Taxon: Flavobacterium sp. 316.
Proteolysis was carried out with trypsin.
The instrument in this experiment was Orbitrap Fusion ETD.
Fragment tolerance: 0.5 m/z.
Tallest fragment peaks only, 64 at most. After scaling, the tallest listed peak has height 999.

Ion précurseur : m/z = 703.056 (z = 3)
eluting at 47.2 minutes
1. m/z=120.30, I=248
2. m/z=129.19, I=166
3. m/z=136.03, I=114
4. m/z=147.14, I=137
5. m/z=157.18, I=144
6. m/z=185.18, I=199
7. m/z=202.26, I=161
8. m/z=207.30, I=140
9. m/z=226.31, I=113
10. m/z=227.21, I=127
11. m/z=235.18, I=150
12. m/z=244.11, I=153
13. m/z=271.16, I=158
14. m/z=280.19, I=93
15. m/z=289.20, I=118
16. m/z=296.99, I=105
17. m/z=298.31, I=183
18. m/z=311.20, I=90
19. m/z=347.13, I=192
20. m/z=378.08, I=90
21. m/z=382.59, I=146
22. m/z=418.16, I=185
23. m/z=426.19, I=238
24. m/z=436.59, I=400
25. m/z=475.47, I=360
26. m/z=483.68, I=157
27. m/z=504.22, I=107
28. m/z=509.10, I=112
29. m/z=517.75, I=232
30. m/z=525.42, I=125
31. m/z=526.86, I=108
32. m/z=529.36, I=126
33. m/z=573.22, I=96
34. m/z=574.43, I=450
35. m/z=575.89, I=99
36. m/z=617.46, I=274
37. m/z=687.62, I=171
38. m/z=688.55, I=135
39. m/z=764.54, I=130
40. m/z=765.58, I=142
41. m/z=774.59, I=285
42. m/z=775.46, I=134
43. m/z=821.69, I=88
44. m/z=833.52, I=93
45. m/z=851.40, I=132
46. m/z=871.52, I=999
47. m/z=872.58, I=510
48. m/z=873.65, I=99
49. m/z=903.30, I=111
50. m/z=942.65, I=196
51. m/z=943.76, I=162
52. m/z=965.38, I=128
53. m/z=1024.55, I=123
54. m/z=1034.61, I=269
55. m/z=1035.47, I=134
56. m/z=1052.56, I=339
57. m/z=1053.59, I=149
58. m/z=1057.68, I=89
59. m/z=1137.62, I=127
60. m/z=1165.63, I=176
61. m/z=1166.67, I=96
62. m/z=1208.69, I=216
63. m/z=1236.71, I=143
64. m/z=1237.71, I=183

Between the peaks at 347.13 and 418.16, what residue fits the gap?
Between the peaks lies a gap of 71.03, matching alanine (A), for which the residue mass is 71.04.

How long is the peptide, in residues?
Length: 20 residues.

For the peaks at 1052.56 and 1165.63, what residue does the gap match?
Here the gap is 113.07, a match for leucine or isoleucine (L/I) with its residue mass of 113.08.

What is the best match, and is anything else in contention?
SRPYLFSNSLSPAIVGASLK (0.99)

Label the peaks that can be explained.
120.30: imm(F)
129.19: y1-H2O
136.03: imm(Y)
147.14: y1
227.21: b2-NH3
244.11: b2
347.13: y3
418.16: y4
475.47: y5
504.22: b4
526.86: b9++
574.43: y6
617.46: b5
687.62: y7
764.54: b6
833.52: b7-H2O
851.40: b7
942.65: y10
965.38: b8
1034.61: b9-H2O
1035.47: b9-H2O iso1
1052.56: b9
1053.59: b9 iso1
1165.63: b10
1166.67: b10 iso1

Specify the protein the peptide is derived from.
2-amino-3-ketobutyrate coenzyme A ligase (kbl, A0AA94F0C9, Flavobacterium columnare), residues 267 to 286.

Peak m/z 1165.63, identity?
For m/z 1165.63, the assignment is b10: the first 10 residues (SRPYLFSNSL), charge 1+.

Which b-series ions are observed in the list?
b2, b4, b5, b6, b7, b8, b9 and b10.